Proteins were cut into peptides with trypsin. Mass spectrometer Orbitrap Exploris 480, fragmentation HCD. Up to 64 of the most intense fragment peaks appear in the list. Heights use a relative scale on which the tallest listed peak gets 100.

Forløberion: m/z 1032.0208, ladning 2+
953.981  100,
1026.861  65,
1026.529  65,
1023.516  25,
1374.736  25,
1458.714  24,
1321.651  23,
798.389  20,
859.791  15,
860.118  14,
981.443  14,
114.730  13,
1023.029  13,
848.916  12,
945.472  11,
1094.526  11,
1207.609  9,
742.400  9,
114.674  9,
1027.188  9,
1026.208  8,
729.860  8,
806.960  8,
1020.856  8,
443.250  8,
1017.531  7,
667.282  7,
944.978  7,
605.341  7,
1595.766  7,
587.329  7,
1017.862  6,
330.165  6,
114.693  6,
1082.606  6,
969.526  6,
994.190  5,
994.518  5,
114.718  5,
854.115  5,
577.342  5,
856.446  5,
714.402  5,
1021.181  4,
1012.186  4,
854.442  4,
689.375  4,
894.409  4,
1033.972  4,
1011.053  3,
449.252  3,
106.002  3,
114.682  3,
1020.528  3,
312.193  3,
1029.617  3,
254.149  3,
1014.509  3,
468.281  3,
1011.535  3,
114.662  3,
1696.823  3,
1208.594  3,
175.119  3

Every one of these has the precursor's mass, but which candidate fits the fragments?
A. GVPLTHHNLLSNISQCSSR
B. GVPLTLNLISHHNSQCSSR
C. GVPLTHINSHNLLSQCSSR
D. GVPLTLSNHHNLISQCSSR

A
The number of matched b and y ions is 22 for A, 11 for B, 14 for C and 11 for D.

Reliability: probable, 90%
Fragment matches: 175.119 (y1 +R) | 667.282 (y6) | 894.409 (y8 +NI) | 981.443 (y9 +S) | 1094.526 (y10 +L) | 1207.609 (y11 +L) | 1321.651 (y12 +N) | 1458.714 (y13 +H) | 729.860 (y13²⁺) | 1595.766 (y14 +H) | 798.389 (y14²⁺) | 1696.823 (y15 +T) | 848.916 (y15²⁺) | 953.981 (y17²⁺ +PL) | 254.149 (b3 +GVP) | 468.281 (b5 +LT) | 605.341 (b6 +H) | 742.400 (b7 +H) | 856.446 (b8 +N) | 969.526 (b9 +L) | 1082.606 (b10 +L) | 944.978 (b18²⁺) | 945.472 (y17-NH3²⁺) | 994.518 (y18-H2O²⁺) | 587.329 (b6-H2O) | 577.342 (a6) | 714.402 (a7) | 1023.029 (p-H2O²⁺) | 1023.516 (p-NH3²⁺) | 312.193 (int. PLT) | 449.252 (int. PLTH)